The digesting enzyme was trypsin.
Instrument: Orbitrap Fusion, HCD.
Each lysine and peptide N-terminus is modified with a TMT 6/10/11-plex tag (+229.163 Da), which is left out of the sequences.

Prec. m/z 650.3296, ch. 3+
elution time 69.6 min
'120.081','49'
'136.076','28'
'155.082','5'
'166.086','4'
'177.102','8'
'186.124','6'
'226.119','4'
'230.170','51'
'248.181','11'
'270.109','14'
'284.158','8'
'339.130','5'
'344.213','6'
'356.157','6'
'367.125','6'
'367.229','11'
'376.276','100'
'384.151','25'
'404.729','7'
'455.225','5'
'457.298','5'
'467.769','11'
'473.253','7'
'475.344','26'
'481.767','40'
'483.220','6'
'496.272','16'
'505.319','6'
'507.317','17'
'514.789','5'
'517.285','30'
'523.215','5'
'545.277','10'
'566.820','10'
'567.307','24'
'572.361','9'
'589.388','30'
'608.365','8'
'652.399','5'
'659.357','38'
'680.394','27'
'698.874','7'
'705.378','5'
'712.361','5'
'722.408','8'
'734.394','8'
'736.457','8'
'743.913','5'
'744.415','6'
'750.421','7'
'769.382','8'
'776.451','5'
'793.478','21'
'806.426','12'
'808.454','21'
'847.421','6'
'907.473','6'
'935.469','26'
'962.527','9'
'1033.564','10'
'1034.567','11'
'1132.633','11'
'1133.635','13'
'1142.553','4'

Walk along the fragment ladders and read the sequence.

Converting the precursor at m/z 650.3296 (3+) to neutral mass gives 1947.967 Da.

The y ions, taken from the C-terminus, build up from water plus a proton (19.018):
y1 376.276: +357.258 = K(+229.16)
y2 507.317: +131.041 = M
y3 608.365: +101.048 = T
y4 722.408: +114.043 = N
What remains between the final y ion and the whole peptide (MH+)? 1226.57 = an open gap

The b ions, taken from the N-terminus, build up from a proton (1.007):
b1 344.213: +343.206 = N with the terminal +229.16
b2 457.298: +113.085 = L/I
b4 659.357: +202.059 = a gap (could be A + M, or C + V, or D + S, in either order)
b5 806.426: +147.069 = F
b6 935.469: +129.043 = E

Across the two ladders, b 935.469 to the complement of y 722.408: 292.10 = a gap (could be E + Y, in either order)

The steps fix NL[202.059 Da]FE[292.10 Da]NTMK, where a mass stands for residues that they leave open. Leu and Ile weigh the same, so both are written L.

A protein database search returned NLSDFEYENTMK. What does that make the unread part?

- SD: calculated 202.059, observed 202.059
- YE: calculated 292.106, observed 292.10
The peptide's calculated mass is 1947.965 Da.

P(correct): 0.99
Assigned peaks:
376.276 → y1
230.170 → intact tag
120.081 → imm F
659.357 → b4
136.076 → imm Y
935.469 → b6
507.317 → y2
806.426 → b5
608.365 → y3
722.408 → y4
344.213 → b1
907.473 → a6
457.298 → b2
705.378 → y4-NH3